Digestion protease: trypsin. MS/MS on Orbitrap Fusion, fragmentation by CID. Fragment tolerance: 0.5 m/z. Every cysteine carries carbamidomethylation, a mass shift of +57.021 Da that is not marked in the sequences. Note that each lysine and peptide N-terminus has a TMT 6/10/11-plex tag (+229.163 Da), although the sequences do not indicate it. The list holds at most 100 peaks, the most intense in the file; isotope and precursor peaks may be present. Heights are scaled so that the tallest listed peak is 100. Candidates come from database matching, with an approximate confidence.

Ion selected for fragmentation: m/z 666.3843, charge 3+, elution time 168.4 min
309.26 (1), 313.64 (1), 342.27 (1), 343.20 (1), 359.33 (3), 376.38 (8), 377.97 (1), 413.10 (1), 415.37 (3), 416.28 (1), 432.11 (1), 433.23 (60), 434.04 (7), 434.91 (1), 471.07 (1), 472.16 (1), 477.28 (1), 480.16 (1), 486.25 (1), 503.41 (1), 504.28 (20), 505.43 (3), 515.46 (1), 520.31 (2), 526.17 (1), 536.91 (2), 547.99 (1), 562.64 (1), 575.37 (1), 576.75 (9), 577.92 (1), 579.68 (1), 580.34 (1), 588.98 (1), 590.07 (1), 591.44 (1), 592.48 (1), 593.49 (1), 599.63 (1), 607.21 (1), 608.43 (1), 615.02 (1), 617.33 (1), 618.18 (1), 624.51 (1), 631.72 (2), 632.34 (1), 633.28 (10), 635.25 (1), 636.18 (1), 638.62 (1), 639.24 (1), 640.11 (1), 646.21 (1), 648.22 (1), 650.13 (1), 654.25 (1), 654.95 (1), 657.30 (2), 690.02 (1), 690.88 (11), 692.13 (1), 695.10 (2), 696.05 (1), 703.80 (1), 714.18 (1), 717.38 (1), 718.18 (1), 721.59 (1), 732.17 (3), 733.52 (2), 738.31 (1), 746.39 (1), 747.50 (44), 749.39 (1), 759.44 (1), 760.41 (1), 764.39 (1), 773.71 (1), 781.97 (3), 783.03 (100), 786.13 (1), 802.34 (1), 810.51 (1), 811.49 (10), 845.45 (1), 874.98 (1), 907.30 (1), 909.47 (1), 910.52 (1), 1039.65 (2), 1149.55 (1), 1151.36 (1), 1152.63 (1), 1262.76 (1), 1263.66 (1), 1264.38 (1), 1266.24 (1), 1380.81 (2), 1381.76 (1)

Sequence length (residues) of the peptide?
13 amino acid residues.

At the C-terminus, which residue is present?
Lysine, written K.

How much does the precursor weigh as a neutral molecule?
Neutral mass = 3 × (m/z − 1.00728) = 1996.131 Da.

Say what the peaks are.
783.03 b11 2+ | 433.23 y2 | 747.50 b10 2+ | 504.28 y3 | 690.88 b9 2+ | 811.49 b12 2+ | 633.28 b8 2+ | 576.75 b7 2+ | 376.38 y1 | 434.04 y2 13C | 359.33 y1-NH3 | 732.17 y5 | 505.43 y3 13C | 415.37 y2-H2O | 1039.65 b6 | 520.31 b6 2+

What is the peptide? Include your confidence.
IEYFQEILDIAGK
Est. probability: 99%
Other possibilities: -

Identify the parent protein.
F/Y-rich N-terminus family protein (PAPYR_6236, A0ABQ8UIT3), residues 54 to 66.

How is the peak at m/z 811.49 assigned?
The ion b12 2+ gives the peak at m/z 811.49; it corresponds to the first 12 residues (IEYFQEILDIAG), charge 2+.